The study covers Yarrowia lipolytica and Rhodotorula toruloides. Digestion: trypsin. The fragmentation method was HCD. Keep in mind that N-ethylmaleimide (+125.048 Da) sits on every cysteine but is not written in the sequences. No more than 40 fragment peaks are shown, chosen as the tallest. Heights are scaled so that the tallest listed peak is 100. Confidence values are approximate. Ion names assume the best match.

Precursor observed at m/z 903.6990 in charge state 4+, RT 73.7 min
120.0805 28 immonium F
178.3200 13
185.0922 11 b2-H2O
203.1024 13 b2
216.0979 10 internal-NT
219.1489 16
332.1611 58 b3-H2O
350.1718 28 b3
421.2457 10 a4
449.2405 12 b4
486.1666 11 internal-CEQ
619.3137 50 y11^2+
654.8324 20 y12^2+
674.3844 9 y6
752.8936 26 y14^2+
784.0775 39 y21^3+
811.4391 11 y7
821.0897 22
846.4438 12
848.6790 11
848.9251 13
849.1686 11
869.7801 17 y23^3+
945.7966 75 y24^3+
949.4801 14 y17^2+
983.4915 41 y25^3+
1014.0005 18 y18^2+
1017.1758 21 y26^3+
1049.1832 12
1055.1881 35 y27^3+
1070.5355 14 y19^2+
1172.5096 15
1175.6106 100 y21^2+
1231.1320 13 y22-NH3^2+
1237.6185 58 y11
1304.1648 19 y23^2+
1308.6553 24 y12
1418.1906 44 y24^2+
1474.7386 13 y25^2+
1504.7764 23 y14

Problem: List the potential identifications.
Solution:
  TTFVNTLCEQPLIEHQQPVAPEEAHLESGIR: high, 99%

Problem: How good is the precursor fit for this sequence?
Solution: We calculate m/z 903.7004, so the error is -1.6 ppm.

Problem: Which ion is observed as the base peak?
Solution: The peak at m/z 1175.6106 is assigned to y21^2+, which represents the last 21 residues (PLIEHQQPVAPEEAHLESGIR), charge 2+.

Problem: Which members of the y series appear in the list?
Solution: y6, y7, y11, y12, y14, y17, y18, y19, y21, y23, y24, y25, y26 and y27.